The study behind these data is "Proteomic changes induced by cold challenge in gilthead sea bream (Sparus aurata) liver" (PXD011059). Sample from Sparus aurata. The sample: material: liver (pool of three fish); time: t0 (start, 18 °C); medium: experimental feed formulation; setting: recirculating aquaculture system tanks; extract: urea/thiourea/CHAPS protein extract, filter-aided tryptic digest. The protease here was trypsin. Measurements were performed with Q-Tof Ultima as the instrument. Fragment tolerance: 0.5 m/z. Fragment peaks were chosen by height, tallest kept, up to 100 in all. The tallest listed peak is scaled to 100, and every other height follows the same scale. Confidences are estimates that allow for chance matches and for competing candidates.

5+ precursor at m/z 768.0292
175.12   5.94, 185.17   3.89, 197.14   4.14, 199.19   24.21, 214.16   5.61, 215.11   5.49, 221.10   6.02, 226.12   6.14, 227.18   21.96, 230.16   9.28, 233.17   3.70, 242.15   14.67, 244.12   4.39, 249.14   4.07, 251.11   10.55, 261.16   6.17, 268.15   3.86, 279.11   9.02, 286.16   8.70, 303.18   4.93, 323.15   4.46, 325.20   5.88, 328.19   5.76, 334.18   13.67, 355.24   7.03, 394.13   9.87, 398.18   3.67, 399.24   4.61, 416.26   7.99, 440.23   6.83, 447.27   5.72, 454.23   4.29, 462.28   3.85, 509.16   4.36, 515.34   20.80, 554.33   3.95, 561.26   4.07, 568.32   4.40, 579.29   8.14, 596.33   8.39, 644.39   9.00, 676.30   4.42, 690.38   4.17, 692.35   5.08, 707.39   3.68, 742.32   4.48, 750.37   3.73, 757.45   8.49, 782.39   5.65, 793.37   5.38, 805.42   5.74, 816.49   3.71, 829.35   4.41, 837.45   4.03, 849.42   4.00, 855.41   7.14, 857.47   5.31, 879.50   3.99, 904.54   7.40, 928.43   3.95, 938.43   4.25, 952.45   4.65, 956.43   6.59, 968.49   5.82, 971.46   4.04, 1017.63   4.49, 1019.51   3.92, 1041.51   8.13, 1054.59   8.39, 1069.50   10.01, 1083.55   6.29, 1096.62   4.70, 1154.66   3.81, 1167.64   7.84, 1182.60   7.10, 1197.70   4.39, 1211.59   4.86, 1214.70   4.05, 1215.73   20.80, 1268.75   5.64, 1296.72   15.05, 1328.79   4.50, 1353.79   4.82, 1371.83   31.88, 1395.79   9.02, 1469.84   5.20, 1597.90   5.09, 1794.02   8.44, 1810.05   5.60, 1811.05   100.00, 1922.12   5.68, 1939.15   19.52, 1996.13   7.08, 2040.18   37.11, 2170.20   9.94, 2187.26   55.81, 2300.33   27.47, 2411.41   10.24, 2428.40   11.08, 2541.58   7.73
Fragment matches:
175.12  y1
199.19  a2
227.18  b2
286.16  y2-NH3
303.18  y2
398.18  y3-H2O
399.24  y3-NH3
416.26  y3
515.34  y4
644.39  y5
757.45  y6
857.47  y14^2
904.54  y7
1017.63  y8
1019.51  b9
1182.60  b10
1197.70  y10-H2O
1214.70  y20^2
1215.73  y10
1353.79  y11-H2O
1371.83  y11
1469.84  y12-NH3
1597.90  y13-NH3
1794.02  y15-NH3
1811.05  y15
1922.12  y16-NH3
1939.15  y16
2040.18  y17
2170.20  y18-NH3
2187.26  y18
2300.33  y19
2411.41  y20-NH3
2428.40  y20
2541.58  y21
ID: ILVDYDDKGYLLQIFTKPVQDRPTLFLEVIQR (prob. 99%)
Mods: none | Formula: C179H283N43O50 | Monoisotopic mass: 3835.0924 Da | Bonds covered: 21 of 31 | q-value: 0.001